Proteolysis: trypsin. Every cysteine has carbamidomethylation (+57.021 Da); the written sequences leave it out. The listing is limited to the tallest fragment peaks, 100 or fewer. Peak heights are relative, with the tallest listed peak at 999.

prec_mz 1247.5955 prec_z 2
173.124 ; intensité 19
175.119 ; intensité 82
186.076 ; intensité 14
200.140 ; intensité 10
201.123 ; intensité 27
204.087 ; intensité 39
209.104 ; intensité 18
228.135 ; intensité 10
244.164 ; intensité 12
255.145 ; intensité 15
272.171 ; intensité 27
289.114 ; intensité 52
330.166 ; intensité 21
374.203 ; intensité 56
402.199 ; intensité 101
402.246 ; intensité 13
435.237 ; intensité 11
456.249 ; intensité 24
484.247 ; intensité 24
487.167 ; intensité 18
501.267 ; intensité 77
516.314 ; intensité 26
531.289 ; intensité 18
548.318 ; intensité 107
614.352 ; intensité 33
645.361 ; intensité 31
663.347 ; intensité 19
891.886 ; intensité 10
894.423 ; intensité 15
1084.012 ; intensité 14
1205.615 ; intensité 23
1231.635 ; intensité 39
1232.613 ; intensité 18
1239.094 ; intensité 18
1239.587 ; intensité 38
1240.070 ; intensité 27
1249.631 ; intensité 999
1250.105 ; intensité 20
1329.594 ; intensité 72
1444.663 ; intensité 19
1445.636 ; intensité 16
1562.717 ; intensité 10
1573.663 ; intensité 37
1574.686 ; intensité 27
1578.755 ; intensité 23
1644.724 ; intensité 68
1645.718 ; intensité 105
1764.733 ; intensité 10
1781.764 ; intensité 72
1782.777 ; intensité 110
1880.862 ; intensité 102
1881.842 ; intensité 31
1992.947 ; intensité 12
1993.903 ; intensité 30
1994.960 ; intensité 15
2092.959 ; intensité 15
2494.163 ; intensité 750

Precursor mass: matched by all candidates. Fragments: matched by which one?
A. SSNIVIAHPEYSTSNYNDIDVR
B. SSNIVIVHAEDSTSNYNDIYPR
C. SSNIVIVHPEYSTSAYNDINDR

The answer is B, SSNIVIVHAEDSTSNYNDIYPR.

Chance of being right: 0.99
Peak identities: 175.12 y1 | 272.17 y2 | 435.24 y3 | 548.32 y4 | 663.35 y5 | 1329.59 y11 | 1573.66 y13 | 1644.72 y14 | 1781.76 y15 | 1880.86 y16 | 1993.90 y17 | 2092.96 y18 | 289.11 b3 | 402.20 b4 | 501.27 b5 | 614.35 b6 | 255.15 y2-NH3 | 531.29 y4-NH3 | 1764.73 y15-NH3 | 484.25 b5-NH3 | 374.20 a4 | 1239.09 p-NH3^2+ | 1239.59 p-NH3^2+ 13C | 1645.72 y14 13C | 1782.78 y15 13C